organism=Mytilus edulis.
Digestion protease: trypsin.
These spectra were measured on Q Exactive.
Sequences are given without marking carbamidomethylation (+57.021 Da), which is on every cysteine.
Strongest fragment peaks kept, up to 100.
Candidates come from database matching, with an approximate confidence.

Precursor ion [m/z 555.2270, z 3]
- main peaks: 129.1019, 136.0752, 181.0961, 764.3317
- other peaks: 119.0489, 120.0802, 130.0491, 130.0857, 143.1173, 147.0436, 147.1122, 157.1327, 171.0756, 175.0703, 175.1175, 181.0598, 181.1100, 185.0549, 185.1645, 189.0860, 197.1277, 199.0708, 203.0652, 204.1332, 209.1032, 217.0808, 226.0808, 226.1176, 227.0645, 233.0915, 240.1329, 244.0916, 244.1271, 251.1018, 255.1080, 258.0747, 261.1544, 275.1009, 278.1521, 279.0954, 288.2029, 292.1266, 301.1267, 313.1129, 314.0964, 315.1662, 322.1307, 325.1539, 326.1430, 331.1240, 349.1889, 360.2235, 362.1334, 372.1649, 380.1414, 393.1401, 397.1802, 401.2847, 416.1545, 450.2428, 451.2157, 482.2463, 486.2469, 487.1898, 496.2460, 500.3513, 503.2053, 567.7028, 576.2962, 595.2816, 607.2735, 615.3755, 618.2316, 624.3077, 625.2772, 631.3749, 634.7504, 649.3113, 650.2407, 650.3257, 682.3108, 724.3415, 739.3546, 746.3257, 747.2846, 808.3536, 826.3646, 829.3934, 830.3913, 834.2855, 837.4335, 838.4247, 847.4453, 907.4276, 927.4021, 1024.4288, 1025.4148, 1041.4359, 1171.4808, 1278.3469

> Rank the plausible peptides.
YQDSENYDYHAMK 99%

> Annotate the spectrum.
{"129.1019": "y(1)-H2O+", "130.0857": "y(1)-NH3+", "136.0752": "Imm-Y", "147.1122": "y(1)+", "175.0703": "internal DS-CO", "185.0549": "internal DS-H2O", "189.0860": "internal SE-CO", "199.0708": "internal SE-H2O", "203.0652": "internal DS", "209.1032": "internal HA", "217.0808": "internal SE", "244.0916": "internal QD", "251.1018": "internal YD-CO", "275.1009": "b(2)-NH3+", "278.1521": "y(2)+", "279.0954": "internal YD", "292.1266": "b(2)+", "301.1267": "internal YH", "313.1129": "internal QDS-H2O", "325.1539": "y(5)++", "331.1240": "internal QDS", "349.1889": "y(3)+", "372.1649": "internal YHA", "393.1401": "internal NYD", "416.1545": "internal DYH", "486.2469": "y(4)+", "487.1898": "internal DYHA", "503.2053": "internal YHAM", "649.3113": "y(5)+", "746.3257": "y(6)-H2O+", "764.3317": "y(6)+", "927.4021": "y(7)+", "1024.4288": "y(8)-NH3+", "1041.4359": "y(8)+"}

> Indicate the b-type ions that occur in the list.
b2.

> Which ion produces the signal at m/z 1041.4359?
mz=1041.4359; ion=y(8)+; description=the last 8 residues (NYDYHAMK), charge 1+

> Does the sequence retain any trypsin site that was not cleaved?
No site was missed.

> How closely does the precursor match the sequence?
Compared with the calculated m/z (555.2280), the error amounts to -1.7 ppm.